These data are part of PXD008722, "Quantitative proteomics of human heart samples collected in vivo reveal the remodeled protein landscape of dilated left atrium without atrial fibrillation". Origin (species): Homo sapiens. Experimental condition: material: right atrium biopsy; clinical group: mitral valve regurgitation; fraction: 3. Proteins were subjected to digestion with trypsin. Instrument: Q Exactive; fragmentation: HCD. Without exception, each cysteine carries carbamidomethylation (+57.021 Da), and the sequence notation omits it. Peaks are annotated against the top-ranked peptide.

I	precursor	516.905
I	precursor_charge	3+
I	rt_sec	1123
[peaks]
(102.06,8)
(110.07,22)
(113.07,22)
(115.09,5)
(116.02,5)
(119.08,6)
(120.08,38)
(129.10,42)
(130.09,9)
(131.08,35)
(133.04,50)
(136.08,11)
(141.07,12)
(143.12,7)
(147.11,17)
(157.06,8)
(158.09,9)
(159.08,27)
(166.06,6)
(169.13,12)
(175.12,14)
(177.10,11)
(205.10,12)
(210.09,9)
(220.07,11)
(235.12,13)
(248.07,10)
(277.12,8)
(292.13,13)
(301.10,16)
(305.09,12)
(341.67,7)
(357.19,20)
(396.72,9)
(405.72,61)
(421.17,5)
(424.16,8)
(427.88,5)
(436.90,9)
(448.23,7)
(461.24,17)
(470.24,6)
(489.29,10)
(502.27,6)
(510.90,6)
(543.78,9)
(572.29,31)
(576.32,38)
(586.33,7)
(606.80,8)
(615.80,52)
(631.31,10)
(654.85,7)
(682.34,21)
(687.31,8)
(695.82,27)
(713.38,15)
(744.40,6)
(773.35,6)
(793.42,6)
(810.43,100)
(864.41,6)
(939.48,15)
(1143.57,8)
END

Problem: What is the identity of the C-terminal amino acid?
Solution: Lysine (K)

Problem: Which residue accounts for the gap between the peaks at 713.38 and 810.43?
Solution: Delta = 97.05; match: proline (P) (residue mass 97.05).

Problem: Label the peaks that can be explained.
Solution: y1 at 147.11, y3 at 489.29, y4 at 576.32, y5 at 713.38, y5^2 at 357.19, y6 at 810.43, y6^2 at 405.72, y7 at 939.48, y7^2 at 470.24, y8^2 at 543.78, y9 at 1143.57, y9^2 at 572.29, y10^2 at 615.80, y11^2 at 695.82, b2 at 159.08, y1-18 at 129.10, y1-17 at 130.09, y6-18^2 at 396.72, y7-18^2 at 461.24, y10-18^2 at 606.80, y11-17^2 at 687.31, b2-18 at 141.07, b3-18 at 301.10, a2 at 131.08, parent-18^3 at 510.90, int. GF-28 at 177.10, int. GF at 205.10, int. CS-28 at 220.07, int. PH at 235.12, int. CS at 248.07, int. FE at 277.12, int. SGF at 292.13, int. CSG at 305.09, int. SGFE at 421.17, Imm-E at 102.06, Imm-H at 110.07, Imm-F at 120.08, Imm-C(cam) at 133.04

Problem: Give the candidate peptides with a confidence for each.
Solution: GTCSGFEPHSWRK
Est. probability: 99%

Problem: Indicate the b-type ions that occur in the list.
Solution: b2.

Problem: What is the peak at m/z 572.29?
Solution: The peak at m/z 572.29 is assigned to y9^2, which represents the last 9 residues (GFEPHSWRK), charge 2+.